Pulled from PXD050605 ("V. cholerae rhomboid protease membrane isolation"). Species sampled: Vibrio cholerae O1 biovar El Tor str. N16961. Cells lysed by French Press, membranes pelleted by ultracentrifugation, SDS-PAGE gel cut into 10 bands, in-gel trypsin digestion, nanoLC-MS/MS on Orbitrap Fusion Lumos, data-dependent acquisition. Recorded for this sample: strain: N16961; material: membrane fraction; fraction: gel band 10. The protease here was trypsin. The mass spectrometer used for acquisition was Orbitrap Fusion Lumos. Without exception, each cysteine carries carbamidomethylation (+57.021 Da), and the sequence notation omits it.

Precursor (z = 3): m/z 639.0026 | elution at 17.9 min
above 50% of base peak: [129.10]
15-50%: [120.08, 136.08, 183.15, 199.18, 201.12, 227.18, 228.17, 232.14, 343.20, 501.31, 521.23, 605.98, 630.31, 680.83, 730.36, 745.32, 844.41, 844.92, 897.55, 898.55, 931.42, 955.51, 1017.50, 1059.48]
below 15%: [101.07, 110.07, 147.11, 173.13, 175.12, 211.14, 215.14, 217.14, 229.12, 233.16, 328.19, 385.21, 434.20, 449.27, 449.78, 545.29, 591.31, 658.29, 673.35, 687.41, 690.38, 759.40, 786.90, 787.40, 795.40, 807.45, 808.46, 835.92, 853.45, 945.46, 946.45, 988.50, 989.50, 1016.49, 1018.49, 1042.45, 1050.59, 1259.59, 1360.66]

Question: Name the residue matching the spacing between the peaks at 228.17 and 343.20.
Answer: The interval measures 115.03 and matches aspartate (D), residue mass 115.03.

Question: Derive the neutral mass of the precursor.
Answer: A neutral mass of 1913.986 Da follows from (m/z − 1.00728) × 3.

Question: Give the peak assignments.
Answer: 175.12 y1 +R; 232.14 y2 +G; 434.20 y4 +SD; 521.23 y5 +S; 658.29 y6 +H; 745.32 y7 +S; 931.42 y9 +SV; 1059.48 y10 +Q; 1259.59 y12 +SL; 630.31 y12^2; 1360.66 y13 +T; 680.83 y13^2; 730.36 y14^2 +V; 786.90 y15^2 +I; 844.41 y16^2 +D; 605.98 y17^3 +K; 228.17 b2 +VK; 343.20 b3 +D; 1042.45 y10-NH3; 211.14 b2-NH3; 328.19 int(DIV); 101.07 immonium Q; 110.07 immonium H; 787.40 y15^2+i

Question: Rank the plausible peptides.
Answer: VKDIVTSLQSVSHSSDGR 99%
Further peaks fit a co-eluting peptide: RGMTVQNTGAPISVPVGTK (3+), giving 147.11 y1; 501.31 y5; 545.29 b5; 673.35 b6; 687.41 y7; 897.55 y9; 945.46 b9; 1016.49 b10